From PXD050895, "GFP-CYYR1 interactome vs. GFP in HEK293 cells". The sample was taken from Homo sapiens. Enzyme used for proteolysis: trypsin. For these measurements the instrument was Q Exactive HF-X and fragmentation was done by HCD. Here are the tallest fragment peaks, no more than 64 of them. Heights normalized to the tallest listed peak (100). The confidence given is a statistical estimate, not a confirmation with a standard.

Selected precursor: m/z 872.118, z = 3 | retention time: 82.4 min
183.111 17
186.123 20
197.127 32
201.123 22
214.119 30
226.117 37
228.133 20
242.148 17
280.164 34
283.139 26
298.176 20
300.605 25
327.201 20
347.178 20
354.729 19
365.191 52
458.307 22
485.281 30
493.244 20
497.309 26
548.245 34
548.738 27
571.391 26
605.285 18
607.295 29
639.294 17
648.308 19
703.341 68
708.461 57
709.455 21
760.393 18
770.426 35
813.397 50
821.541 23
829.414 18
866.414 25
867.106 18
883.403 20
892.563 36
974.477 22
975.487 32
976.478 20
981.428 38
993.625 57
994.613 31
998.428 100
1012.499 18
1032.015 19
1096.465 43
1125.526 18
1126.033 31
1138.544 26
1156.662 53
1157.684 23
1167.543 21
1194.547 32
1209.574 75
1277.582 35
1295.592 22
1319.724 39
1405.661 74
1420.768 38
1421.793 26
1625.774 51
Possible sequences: {"HGANLNFEDPVTYYTALHIAVLR": "99%"}
Chemical formula: C120H180N32O34; Bond coverage: 14 of 22; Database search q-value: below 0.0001; Source protein: Ankyrin repeat and SOCS box protein 6 (ASB6, Q9NWX5); Location: 91-113; Organism: Homo sapiens; Order taken from the database: H1-L5, F7-E8, A20-R23
Assigned peaks: {"998.43": "b9+", "708.46": "y6+", "993.63": "y9+", "1156.66": "y10+", "1319.72": "y11+", "1420.77": "y12+", "892.56": "y8+", "1277.58": "b12-H2O+", "548.25": "b10++", "280.16": "internal PVT-H2O", "1194.55": "b11+", "607.30": "b6+", "497.31": "y9++", "571.39": "y5+", "821.54": "y7+", "458.31": "y4+", "1295.59": "b12+", "493.24": "b5+", "883.40": "b8+", "298.18": "internal PVT", "648.31": "b12++", "354.73": "y6++", "639.29": "b12-H2O++"}